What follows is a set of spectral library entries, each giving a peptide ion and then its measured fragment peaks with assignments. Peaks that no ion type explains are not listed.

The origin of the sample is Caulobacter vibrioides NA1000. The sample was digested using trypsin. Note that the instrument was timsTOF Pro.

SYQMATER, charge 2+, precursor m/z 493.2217
223.108	98	a2
304.157	54	y2
361.152	39	b3-H2O
368.175	82	y6++
379.155	31	b3
388.181	46	y3-NH3
405.207	55	y3
459.223	59	y4-NH3
476.243	333	y4
607.283	862	y5
717.334	337	y6-H2O
718.322	376	y6-NH3
735.344	999	y6
985.434	66	precursor
Match confidence: confident, 99%

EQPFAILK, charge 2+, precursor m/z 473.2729
217.131	25	int. PF-CO
240.095	42	b2-H2O
241.080	12	b2-NH3
245.127	59	int. PF
258.105	12	b2
260.193	46	y2
316.162	290	int. PFA
332.194	19	int. FAI
373.278	86	y3
429.248	241	int. PFAI
444.316	134	y4
484.215	21	b4-H2O
542.331	115	int. PFAIL
591.385	160	y5
688.437	999	y6
799.468	37	y7-NH3
Match confidence: confident, 99%